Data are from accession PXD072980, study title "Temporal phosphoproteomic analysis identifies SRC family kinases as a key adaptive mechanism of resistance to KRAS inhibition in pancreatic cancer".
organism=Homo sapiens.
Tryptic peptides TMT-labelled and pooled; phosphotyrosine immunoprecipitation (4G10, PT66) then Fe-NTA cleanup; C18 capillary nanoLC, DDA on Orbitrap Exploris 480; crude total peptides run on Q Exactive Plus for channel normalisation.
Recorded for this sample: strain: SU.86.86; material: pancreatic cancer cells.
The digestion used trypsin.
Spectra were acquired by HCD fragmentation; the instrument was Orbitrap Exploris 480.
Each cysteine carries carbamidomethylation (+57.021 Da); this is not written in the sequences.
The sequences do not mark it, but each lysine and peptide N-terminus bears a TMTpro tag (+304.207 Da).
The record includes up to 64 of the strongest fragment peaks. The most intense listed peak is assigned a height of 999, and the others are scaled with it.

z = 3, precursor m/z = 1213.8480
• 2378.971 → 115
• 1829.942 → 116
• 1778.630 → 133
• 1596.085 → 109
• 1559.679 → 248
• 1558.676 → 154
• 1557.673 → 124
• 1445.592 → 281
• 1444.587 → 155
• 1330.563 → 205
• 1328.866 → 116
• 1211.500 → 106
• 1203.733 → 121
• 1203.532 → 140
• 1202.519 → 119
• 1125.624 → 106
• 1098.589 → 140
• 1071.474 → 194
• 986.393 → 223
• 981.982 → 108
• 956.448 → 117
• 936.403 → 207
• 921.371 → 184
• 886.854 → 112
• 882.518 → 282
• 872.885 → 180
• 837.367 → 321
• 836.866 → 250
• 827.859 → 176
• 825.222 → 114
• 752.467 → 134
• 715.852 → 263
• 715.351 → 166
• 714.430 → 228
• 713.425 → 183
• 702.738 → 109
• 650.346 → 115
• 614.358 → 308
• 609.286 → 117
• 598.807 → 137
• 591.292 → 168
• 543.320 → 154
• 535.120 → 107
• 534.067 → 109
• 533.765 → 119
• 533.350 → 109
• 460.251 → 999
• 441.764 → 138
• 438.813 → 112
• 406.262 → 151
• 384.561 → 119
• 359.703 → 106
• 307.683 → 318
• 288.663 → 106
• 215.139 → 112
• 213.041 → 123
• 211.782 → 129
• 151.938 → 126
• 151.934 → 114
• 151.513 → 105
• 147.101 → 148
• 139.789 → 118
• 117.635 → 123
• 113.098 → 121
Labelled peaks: y4 = 460.251, y5 = 591.292, y8 = 956.448, y9 = 1071.474, y12 = 1444.587, y13 = 1557.673, b1 = 406.262, b2 = 543.320, b3 = 614.358, b3^2+ = 307.683, b4 = 713.425, b7^2+ = 533.765, b14-98^2+ = 936.403, b18-18^2+ = 1211.500, y13 13C = 1558.676, y13 13C2 = 1559.679
Candidates, best first:
#1 THAVS(ph)VSETDDY(ph)AEIIDEEDTYTMPSTR | 40%
#2 THAVSVS(ph)ETDDY(ph)AEIIDEEDTYTMPSTR | 35%
#3 THAVS(ph)VSET(ph)DDYAEIIDEEDTYTMPSTR | 5%
#4 THAVSVSET(ph)DDY(ph)AEIIDEEDTYTMPSTR | 5%
Protein: Focal adhesion kinase 1 (PTK2, Q05397); Position in protein: 386-413; Organism: Homo sapiens